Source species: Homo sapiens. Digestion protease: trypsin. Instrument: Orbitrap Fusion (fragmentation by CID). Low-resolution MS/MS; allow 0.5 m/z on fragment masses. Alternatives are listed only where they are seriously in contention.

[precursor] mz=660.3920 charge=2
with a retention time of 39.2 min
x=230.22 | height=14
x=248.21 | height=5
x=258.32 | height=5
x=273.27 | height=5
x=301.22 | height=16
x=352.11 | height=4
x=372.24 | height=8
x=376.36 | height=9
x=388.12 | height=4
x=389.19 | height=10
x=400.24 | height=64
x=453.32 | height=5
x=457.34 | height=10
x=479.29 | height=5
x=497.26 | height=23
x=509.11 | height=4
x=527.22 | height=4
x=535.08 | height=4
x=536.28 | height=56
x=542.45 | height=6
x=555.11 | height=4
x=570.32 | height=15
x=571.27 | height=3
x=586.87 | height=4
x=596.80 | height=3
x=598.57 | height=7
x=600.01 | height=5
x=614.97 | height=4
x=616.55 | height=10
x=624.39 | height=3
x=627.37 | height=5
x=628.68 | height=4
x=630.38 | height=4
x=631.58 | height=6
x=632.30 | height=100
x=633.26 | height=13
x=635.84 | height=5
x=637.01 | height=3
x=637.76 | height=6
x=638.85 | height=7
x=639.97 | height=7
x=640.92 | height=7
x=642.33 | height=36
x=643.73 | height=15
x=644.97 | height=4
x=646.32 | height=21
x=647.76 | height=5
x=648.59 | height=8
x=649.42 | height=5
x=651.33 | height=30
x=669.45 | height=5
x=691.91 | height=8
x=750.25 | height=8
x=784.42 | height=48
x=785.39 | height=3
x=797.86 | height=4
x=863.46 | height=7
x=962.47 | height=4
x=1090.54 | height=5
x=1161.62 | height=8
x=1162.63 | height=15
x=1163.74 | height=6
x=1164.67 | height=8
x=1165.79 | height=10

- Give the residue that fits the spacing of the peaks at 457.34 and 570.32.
  The gap is 112.98, which matches leucine or isoleucine (L/I), residue mass 113.08.

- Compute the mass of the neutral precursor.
  A neutral mass of 1318.769 Da follows from (m/z − 1.00728) × 2.

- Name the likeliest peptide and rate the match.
  (tmt)-GK(ac)LVDC(cam)K(tmt) (0.98)

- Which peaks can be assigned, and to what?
  376.36 = y1, 457.34 = b2, 536.28 = y2, 542.45 = a3, 570.32 = b3, 571.27 = b3 13C, 651.33 = y3, 669.45 = b4, 784.42 = b5, 785.39 = b5 13C, 863.46 = y5

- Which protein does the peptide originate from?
  Sepiapterin reductase (SPR, P35270), residues 229 to 235.

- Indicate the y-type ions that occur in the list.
  y1, y2, y3 and y5.

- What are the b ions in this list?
  b2, b3, b4 and b5.